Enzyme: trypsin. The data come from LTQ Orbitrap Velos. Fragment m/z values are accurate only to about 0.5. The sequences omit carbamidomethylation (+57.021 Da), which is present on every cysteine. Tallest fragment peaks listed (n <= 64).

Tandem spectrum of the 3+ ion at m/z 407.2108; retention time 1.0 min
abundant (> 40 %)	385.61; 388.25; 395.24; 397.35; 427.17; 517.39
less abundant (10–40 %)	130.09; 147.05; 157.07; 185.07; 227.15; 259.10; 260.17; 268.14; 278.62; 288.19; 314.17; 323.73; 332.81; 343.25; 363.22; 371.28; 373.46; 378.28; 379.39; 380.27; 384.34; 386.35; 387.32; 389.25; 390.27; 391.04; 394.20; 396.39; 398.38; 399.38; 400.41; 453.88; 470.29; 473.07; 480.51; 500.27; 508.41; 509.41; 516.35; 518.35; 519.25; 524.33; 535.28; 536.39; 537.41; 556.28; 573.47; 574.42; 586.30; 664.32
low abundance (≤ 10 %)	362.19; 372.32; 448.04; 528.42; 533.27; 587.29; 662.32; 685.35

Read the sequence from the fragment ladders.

The uncharged mass of the precursor at m/z 407.2108 (3+) is 1218.611 Da.

Beginning at water plus a proton (19.018), read the y ions from the C-terminus:
y1 147.05: +128.03 = K/Q
y2 260.17: +113.12 = L/I
y3 388.25: +128.08 = K/Q
y4 535.28: +147.03 = tentatively F, or M(+15.99)
y5 664.32: +129.04 = E
From the last y ion to the intact peptide (MH+): 555.30 = an unassigned stretch

b ions read from the N-terminal end; the starting point is a proton (1.007):
b2 185.07: +184.06 = perhaps A + L/I, or P + S (order unknown)
b3 314.17: +129.10 = E
b4 427.17: +113.00 = L/I
b5 556.28: +129.11 = E
b6 685.35: +129.07 = E

Combined: [184.06]ELEE[147.03](K/Q)L(K/Q). These steps give only the mass of each gap. Each L may be isoleucine.

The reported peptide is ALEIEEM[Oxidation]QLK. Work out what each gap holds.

AL weighs 184.121, for the gap of 184.06.
M[Oxidation] weighs 147.035, for the gap of 147.03.
Whole peptide: calculated 1218.617 Da, measured 1218.611.

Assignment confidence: confident
Labelled peaks:
130.09 y(1)-NH3+
147.05 y(1)+
185.07 b(2)+
260.17 y(2)+
278.62 b(5)++
314.17 b(3)+
332.81 y(5)++
343.25 b(6)++
388.25 y(3)+
397.35 y(6)++
427.17 b(4)+
453.88 y(7)++
535.28 y(4)+
536.39 y(4)+ iso1
537.41 b(9)++
556.28 b(5)+
664.32 y(5)+
685.35 b(6)+